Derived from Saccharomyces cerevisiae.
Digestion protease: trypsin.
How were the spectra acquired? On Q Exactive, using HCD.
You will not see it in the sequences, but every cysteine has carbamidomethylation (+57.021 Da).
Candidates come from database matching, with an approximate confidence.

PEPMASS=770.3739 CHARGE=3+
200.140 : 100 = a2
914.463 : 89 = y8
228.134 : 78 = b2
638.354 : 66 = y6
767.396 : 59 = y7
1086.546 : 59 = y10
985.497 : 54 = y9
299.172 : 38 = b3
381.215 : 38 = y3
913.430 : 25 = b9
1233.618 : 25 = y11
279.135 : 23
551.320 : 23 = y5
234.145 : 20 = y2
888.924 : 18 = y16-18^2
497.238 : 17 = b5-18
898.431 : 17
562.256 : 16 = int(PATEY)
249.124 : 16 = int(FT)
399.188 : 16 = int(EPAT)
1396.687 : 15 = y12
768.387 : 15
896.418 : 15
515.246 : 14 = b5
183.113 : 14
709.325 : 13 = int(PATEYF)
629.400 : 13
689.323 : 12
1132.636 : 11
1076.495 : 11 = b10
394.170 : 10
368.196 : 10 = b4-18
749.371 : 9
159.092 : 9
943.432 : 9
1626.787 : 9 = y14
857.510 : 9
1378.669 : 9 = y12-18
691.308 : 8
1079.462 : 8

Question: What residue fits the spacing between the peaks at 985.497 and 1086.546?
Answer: Delta = 101.049; match: threonine (T) (residue mass 101.048).

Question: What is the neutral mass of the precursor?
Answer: Evaluating 3 × (m/z − 1.00728) gives 2308.100 Da.

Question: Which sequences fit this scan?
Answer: NIASEPATEYFTAFESGIFSK
Confidence in the match: 99%

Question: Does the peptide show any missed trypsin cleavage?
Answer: The peptide contains none.